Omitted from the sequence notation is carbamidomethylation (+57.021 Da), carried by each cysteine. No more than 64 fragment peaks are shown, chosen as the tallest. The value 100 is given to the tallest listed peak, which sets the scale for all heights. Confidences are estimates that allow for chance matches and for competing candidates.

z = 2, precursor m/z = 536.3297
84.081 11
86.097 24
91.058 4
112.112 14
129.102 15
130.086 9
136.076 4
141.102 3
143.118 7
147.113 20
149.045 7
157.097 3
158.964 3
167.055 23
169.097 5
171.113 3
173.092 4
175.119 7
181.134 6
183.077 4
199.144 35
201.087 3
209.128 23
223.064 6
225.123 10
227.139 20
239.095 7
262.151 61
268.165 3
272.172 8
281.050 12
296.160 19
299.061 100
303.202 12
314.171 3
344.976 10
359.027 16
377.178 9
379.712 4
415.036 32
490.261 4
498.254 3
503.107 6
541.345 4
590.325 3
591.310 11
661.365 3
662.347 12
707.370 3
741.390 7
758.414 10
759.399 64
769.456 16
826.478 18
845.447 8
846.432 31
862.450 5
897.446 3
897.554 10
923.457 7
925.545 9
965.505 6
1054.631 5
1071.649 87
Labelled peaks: 147.113 is y1 +K, 303.202 is y3 +GV, 541.345 is b5, 769.456 is b7 +ID, 826.478 is b8 +G, 925.545 is b9 +V, 129.102 is y1-18, 130.086 is y1-17, 897.554 is a9, 1071.649 is prec, 84.081 is imm. K-17, 86.097 is imm. L/I
Possible identities:
1. RAILSIDGVK (90%)
Chemical formula: C47H86N14O14
Precursor error: +0.0 ppm
Bonds covered: 4 of 9
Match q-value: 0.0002
Protein's organism: Candidatus Nitrosocaldus
Measured neutral mass: 1070.645 Da

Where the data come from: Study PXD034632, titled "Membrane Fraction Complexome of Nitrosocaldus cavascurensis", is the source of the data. Sample from Candidatus Nitrosocaldus cavascurensis. Sample conditions: material: cell membrane fraction; medium: freshwater medium with 1 mM ammonium chloride and 1 mM pyruvate; setting: bioreactor batch culture at 68 °C, pH 7.0; extract: n-dodecyl-beta-D-maltoside solubilized membrane proteins, blue-native PAGE gel bands. Protease used: trypsin. Data acquired on Q Exactive HF. The peak lists were processed by MaxQuant, which moves fragments of known charge to their 1+ m/z.